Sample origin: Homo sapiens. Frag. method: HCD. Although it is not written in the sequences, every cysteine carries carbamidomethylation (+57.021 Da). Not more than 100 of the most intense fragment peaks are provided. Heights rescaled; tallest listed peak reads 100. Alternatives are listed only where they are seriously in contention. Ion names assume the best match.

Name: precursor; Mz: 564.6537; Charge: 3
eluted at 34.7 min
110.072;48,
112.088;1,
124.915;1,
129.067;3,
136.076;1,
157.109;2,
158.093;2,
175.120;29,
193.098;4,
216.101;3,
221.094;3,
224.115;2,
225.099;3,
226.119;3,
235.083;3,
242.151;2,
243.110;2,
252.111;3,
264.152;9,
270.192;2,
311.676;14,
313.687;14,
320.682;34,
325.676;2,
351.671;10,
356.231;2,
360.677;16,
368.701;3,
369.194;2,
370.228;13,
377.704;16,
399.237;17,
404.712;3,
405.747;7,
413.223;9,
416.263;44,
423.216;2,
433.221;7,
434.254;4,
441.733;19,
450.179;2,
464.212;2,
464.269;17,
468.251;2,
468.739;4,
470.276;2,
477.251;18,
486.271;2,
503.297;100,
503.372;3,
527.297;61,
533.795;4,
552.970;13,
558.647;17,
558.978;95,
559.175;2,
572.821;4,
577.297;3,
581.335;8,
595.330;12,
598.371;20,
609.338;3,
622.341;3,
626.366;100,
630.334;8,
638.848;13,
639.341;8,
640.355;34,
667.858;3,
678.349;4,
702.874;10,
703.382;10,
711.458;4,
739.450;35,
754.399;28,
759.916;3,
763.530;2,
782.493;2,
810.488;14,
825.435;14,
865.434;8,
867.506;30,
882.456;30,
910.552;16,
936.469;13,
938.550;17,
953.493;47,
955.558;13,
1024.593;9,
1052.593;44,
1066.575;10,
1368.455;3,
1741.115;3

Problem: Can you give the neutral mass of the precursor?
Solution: Evaluating 3 × (m/z − 1.00728) gives 1690.939 Da.

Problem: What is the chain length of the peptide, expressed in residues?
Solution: Peptide length = 16 residues.

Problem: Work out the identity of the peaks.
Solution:
| m/z | ion |
|---|---|
| 175.120 | y1+ +R |
| 416.263 | y4+ +GAI |
| 503.297 | y5+ +S |
| 640.355 | y6+ +H |
| 320.682 | y6++ |
| 754.399 | y7+ +N |
| 377.704 | y7++ |
| 825.435 | y8+ +A |
| 413.223 | y8++ |
| 882.456 | y9+ +G |
| 441.733 | y9++ |
| 953.493 | y10+ +A |
| 477.251 | y10++ |
| 1066.575 | y11+ +I |
| 533.795 | y11++ |
| 270.192 | b2+ +RL |
| 399.237 | b3+ +E |
| 527.297 | b4+ +Q |
| 264.152 | b4++ |
| 626.366 | b5+ +V |
| 313.687 | b5++ |
| 739.450 | b6+ +I |
| 370.228 | b6++ |
| 810.488 | b7+ +A |
| 405.747 | b7++ |
| 867.506 | b8+ +G |
| 434.254 | b8++ |
| 938.550 | b9+ +A |
| 1052.593 | b10+ +N |
| 595.330 | b11++ +H |
| 638.848 | b12++ +S |
| 702.874 | b14++ +GA |
| 157.109 | y1-H2O+ |
| 158.093 | y1-NH3+ |
| 486.271 | y5-NH3+ |
| 622.341 | y6-H2O+ |
| 311.676 | y6-H2O++ |
| 368.701 | y7-H2O++ |
| 369.194 | y7-NH3++ |
| 404.712 | y8-NH3++ |
| 865.434 | y9-NH3+ |
| 433.221 | y9-NH3++ |
| 936.469 | y10-NH3+ |
| 468.251 | y10-H2O++ |
| 468.739 | y10-NH3++ |
| 759.916 | y15-NH3++ |
| 609.338 | b5-NH3+ |
| 630.334 | b12-NH3++ |
| 598.371 | a5+ |
| 711.458 | a6+ |
| 782.493 | a7+ |
| 910.552 | a9+ |
| 1024.593 | a10+ |
| 558.647 | precursor-H2O+++ |
| 558.978 | precursor-NH3+++ |
| 129.067 | internal-AG |
| 216.101 | internal-SGA |
| 224.115 | internal-NH-CO |
| 225.099 | internal-HS |
| 242.151 | internal-IAG |
| 243.110 | internal-GAN |
| 252.111 | internal-NH |
| 110.072 | imm. H |
| 112.088 | imm. R-NH3 |
| 703.382 | b14++ isotope |

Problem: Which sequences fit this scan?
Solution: RLEQVIAGANHSGAIR
Chance of being right: 99%

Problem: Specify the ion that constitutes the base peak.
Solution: It is b5+ at m/z 626.366: the first 5 residues (RLEQV), charge 1+.

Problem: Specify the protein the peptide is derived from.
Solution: Paraneoplastic antigen Ma1 (PNMA1, Q8ND90), residues 290 to 305.

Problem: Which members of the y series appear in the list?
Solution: y1, y4, y5, y6, y7, y8, y9, y10 and y11.

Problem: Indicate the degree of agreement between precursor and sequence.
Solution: The error is +9.8 ppm, given a calculated m/z of 564.6482.